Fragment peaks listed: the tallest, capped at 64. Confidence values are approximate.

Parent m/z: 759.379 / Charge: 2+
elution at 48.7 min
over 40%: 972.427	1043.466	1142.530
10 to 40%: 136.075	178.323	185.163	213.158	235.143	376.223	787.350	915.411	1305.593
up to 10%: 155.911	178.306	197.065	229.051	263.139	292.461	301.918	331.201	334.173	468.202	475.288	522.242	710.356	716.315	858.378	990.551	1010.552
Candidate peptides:
* VLYVAGGAAQNC[+125.0477]AR | 99%
Modifications: N-ethylmaleimide on C12
Molecular formula: C65H104N20O20S
Calculated mass: 1516.7456 Da
Bond coverage: 8 of 13
Precursor neutral mass: 1516.743 Da
Residues the ladder does not order: V1-L2, Q10-R14
Annotated peaks:
136.08 imm. Y
185.16 a2
213.16 b2
235.14 int YV-CO
263.14 int YV
334.17 int YVA
376.22 b3
475.29 b4
522.24 y10^2+
716.32 y5
787.35 y6
858.38 y7
915.41 y8
972.43 y9
1043.47 y10
1142.53 y11
1305.59 y12

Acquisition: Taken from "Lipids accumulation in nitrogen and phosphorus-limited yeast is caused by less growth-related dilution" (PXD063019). Species in the dataset: Yarrowia lipolytica and Rhodotorula toruloides. Recorded for this sample: strain: IFO0880; material: cells; method: label-free data-dependent acquisition, Orbitrap Fusion Lumos. Proteins were cut into peptides with trypsin. Precursor fragmentation: HCD.